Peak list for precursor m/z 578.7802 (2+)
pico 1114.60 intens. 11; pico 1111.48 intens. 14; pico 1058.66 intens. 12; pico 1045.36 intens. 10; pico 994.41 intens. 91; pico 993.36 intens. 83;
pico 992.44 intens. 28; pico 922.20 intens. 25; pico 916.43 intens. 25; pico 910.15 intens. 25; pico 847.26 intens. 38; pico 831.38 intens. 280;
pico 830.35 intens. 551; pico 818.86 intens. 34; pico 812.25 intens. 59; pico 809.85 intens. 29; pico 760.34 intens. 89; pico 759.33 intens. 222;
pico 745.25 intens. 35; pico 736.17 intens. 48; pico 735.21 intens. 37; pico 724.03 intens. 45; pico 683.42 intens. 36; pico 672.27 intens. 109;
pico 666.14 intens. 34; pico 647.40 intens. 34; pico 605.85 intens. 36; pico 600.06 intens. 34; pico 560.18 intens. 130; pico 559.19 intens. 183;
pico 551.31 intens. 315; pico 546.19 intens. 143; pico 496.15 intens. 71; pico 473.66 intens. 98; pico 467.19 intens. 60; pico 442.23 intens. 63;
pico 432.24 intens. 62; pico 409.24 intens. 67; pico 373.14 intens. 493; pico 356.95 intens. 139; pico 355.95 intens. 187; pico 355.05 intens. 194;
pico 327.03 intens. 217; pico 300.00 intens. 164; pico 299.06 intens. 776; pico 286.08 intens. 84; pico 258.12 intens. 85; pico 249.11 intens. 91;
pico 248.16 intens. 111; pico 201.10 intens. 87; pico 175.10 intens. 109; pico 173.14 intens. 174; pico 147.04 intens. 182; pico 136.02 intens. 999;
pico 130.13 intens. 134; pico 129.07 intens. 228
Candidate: YYASIGEPEK
How sure: 99%
Could also be: none close
Molecular formula: C53H77N11O18
Error: +0.9 ppm
Bonds covered: 7 of 9
Residues whose order the peaks leave open: G6-E7, P8-E9
Peaks accounted for: 129.07 is y1-H2O, 147.04 is y1, 258.12 is y2-H2O, 299.06 is a2, 327.03 is b2, 355.05 is y3-H2O, 373.14 is y3, 467.19 is b4-H2O, 559.19 is y5, 672.27 is y6, 759.33 is y7, 760.34 is y7 M+1, 812.25 is y8-H2O, 830.35 is y8, 831.38 is y8 M+1, 992.44 is b9-H2O, 993.36 is y9

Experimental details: The sample under study is from Xenopus laevis. The sample: material: egg extract; extract: biotinylated H3.3 N-terminal tail peptide pull-down, streptavidin beads. Digestion: trypsin. The measurements used Orbitrap Fusion as the mass spectrometer and HCD for fragmentation. Fragments were measured at unit resolution, so match them within 0.5 m/z.